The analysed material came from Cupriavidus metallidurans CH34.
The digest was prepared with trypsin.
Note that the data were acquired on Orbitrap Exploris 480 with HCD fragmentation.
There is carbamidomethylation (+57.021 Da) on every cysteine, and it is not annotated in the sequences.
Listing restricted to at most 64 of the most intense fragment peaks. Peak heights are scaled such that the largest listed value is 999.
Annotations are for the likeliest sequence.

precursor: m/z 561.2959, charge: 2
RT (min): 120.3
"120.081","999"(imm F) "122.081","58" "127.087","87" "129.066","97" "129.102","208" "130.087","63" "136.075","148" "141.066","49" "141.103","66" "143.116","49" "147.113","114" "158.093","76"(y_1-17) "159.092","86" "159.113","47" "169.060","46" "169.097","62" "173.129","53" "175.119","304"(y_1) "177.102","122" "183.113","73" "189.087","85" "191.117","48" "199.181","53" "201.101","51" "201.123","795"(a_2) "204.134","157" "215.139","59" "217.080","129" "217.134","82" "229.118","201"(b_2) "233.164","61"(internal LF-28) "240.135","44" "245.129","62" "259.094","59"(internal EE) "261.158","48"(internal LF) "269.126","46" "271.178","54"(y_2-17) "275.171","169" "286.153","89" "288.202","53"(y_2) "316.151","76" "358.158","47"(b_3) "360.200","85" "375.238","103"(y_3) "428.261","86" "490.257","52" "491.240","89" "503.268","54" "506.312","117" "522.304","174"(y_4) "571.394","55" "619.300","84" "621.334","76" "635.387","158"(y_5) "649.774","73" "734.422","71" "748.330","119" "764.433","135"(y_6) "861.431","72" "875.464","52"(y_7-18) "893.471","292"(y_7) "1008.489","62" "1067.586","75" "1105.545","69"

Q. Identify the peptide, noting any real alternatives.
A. DIEELFSLR
Est. probability: 99%
Likely co-fragmented peptide: SEVMMPFLEQMGQR, charge 3, m/z 561.60; its peaks: b_2 217.080, b_3 316.151, y_3 360.200, y_4 491.240, y_5 619.300, y_8 1008.489, y_9 1105.545